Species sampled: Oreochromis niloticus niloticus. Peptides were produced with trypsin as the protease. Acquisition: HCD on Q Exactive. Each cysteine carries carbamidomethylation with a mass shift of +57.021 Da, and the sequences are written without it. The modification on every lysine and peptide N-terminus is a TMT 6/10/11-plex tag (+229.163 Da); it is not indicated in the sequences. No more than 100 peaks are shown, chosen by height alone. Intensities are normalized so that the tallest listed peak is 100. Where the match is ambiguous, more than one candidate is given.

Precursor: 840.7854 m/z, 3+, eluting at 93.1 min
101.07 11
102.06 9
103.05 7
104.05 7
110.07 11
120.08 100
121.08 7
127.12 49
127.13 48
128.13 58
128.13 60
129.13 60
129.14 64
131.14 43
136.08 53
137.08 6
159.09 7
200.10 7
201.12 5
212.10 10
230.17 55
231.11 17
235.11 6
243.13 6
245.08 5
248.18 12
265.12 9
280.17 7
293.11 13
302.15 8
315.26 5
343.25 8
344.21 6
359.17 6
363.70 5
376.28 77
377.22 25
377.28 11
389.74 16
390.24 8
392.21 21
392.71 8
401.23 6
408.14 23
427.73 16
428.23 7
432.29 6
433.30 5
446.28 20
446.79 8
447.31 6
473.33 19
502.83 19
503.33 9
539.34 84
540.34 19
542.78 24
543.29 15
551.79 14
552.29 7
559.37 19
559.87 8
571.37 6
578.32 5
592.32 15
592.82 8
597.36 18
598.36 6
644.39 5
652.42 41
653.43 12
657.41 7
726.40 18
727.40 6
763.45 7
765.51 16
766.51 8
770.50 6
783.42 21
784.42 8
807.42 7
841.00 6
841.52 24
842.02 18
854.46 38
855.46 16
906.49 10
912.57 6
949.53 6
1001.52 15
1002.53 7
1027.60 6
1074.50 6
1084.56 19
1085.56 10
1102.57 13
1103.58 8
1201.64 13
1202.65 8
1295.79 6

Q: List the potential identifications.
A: NGPVEGAFTVYEDFLLYK (confidence 0.99)

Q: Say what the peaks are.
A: 102.06 [imm. E], 120.08 [imm. F], 121.08 [imm. F iso1], 127.12 [tag reporter], 127.13 [tag reporter], 128.13 [tag reporter], 128.13 [tag reporter], 129.13 [tag reporter], 129.14 [tag reporter], 131.14 [tag reporter], 136.08 [imm. Y], 137.08 [imm. Y iso1], 201.12 [int TV], 230.17 [intact tag], 245.08 [int ED], 265.12 [int YE-CO], 293.11 [int YE], 344.21 [b1], 376.28 [y1], 377.28 [y1 iso1], 401.23 [b2], 408.14 [int YED], 539.34 [y2], 540.34 [y2 iso1], 597.36 [b4], 598.36 [b4 iso1], 652.42 [y3], 653.43 [y3 iso1], 726.40 [b5], 727.40 [b5 iso1], 765.51 [y4], 766.51 [y4 iso1], 783.42 [b6], 784.42 [b6 iso1], 854.46 [b7], 855.46 [b7 iso1], 912.57 [y5], 1001.52 [b8], 1002.53 [b8 iso1], 1027.60 [y6], 1084.56 [b9-H2O], 1085.56 [b9-H2O iso1], 1102.57 [b9], 1103.58 [b9 iso1], 1201.64 [b10], 1202.65 [b10 iso1]

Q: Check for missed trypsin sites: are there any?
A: Missed cleavages: none.

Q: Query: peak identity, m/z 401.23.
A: The ion at m/z 401.23 is b2, corresponding to the first 2 residues (NG), charge 1+.